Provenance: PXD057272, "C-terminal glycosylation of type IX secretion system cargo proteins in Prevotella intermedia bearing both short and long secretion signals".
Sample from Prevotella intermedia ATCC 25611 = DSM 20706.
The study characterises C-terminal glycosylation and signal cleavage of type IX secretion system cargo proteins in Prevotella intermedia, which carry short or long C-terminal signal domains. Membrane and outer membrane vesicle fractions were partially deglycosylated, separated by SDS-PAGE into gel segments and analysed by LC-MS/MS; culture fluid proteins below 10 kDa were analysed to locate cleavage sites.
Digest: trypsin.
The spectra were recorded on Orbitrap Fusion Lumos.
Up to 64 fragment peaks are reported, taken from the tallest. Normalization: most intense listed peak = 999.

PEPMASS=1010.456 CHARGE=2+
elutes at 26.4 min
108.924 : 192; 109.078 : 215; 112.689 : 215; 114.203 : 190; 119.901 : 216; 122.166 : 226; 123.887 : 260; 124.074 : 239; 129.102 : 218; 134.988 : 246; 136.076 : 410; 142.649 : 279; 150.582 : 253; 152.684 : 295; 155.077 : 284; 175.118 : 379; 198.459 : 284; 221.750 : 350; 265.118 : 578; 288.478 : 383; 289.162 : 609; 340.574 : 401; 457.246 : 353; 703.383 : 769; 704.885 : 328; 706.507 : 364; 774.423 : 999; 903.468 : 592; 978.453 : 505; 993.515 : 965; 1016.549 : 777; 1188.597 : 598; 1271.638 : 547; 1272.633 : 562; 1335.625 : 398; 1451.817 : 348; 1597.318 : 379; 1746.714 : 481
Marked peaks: {"175.118": "y1 +R", "703.383": "y7", "774.423": "y8 +A", "903.468": "y9 +E", "1016.549": "y10 +L", "1188.597": "y12 +GD", "1335.625": "y13 +M[Oxidation]", "1271.638": "y13-CH4SO", "265.118": "a2", "978.453": "prec-CH4SO^2", "136.076": "Imm-Y", "1272.633": "y13-CH4SO M+1"}
ID: EYATGYM[Oxidation]GDLEAGGGTQKR, probability 0.90
Modifications: oxidation on M7 | Molecular formula: C84H130N24O32S | Calculated mass: 2018.9004 Da | Cleavages seen: 7 of 18 | Measured neutral mass: 2018.897 Da | Residues the ladder does not order: E1-Y6, G8-D9, G13-K18